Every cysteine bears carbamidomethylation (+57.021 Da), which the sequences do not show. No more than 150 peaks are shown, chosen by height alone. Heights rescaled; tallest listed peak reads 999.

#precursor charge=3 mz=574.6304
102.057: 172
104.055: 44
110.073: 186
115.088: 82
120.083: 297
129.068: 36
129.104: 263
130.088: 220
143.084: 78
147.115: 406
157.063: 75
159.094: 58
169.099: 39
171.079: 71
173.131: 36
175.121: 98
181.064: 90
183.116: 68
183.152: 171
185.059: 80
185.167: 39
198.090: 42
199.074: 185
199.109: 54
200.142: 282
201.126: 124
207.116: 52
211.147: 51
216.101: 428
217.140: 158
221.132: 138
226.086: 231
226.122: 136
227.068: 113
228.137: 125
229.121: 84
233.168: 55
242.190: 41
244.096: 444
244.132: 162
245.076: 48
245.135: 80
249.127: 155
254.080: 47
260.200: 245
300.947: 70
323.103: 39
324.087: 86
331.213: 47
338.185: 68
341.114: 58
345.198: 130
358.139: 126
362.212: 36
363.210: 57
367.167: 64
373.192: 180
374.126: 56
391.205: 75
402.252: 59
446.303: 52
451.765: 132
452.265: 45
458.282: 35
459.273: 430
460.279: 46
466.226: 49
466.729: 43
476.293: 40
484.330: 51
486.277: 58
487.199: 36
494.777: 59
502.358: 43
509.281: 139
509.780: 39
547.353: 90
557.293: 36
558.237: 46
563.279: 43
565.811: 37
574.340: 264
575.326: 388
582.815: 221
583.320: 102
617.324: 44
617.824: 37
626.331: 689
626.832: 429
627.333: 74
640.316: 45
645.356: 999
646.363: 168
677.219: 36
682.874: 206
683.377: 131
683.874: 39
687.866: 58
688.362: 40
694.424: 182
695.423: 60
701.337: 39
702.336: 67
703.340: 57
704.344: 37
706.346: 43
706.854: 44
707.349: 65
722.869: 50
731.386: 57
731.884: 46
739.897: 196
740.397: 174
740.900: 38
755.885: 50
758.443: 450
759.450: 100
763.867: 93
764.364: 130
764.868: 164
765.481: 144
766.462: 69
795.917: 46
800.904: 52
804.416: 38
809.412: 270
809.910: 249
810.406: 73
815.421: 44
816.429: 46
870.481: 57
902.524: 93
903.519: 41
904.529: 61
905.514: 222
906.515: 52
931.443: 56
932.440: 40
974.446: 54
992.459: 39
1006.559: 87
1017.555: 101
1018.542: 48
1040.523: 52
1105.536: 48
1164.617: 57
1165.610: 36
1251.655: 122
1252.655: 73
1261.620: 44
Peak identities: 102.057 [immonium E] | 110.073 [immonium H] | 120.083 [immonium F] | 129.104 [y1-H2O] | 130.088 [y1-NH3] | 147.115 [y1] | 216.101 [a2] | 226.086 [b2-H2O] | 227.068 [b2-NH3] | 242.190 [y2-H2O] | 244.096 [b2] | 260.200 [y2] | 341.114 [b3-NH3] | 358.139 [b3] | 446.303 [y4] | 451.765 [y8(2+)] | 452.265 [y8(2+)+i] | 487.199 [internal SFDH] | 509.281 [y9(2+)] | 509.780 [y9(2+)+i] | 547.353 [y5] | 582.815 [y10(2+)] | 583.320 [y10(2+)+i] | 617.324 [y11-H2O(2+)] | 617.824 [y11-H2O(2+)+i] | 626.331 [y11(2+)] | 626.832 [y11(2+)+i] | 627.333 [y11(2+)+2i] | 682.874 [y12(2+)] | 683.377 [y12(2+)+i] | 683.874 [y12(2+)+2i] | 694.424 [y6] | 695.423 [y6+i] | 731.386 [y13-NH3(2+)] | 731.884 [y13-NH3(2+)+i] | 739.897 [y13(2+)] | 740.397 [y13(2+)+i] | 740.900 [y13(2+)+2i] | 804.416 [y14(2+)] | 902.524 [y8] | 1017.555 [y9] | 1164.617 [y10] | 1165.610 [y10+i] | 1251.655 [y11] | 1252.655 [y11+i]
Call: NENISFDHAFTSVLK
Confidence: firm, 99%
Modifications: none; Formula: C77H116N20O25; Calculated monoisotopic mass: 1720.8420 Da; Precursor error: +15.8 ppm; Matched intensity: 40%; Protein: 2,3-bisphosphoglycerate-dependent phosphoglycerate mutase (gpmA, A0A1D2LKI9); Position in protein: 44-58; Protein's organism: Brochothrix thermosphacta; Residues the ladder does not order: H8-A9, S12-V13
Looks chimeric with: AATFIWGAGVR [z=2] - 143.084 [b2] | 175.121 [y1] | 244.132 [b3] | 331.213 [y3] | 391.205 [b4] | 402.252 [y4] | 459.273 [y5] | 645.356 [y6] | 758.443 [y7] | 905.514 [y8] | 1006.559 [y9]

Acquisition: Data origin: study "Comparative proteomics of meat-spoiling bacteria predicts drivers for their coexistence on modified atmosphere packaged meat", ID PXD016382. Experimental condition: material: bacterial cells; medium: meat simulation medium; time: exponential growth phase. The proteins had been digested by trypsin. Instrument: Q Exactive HF-X; fragmentation: HCD.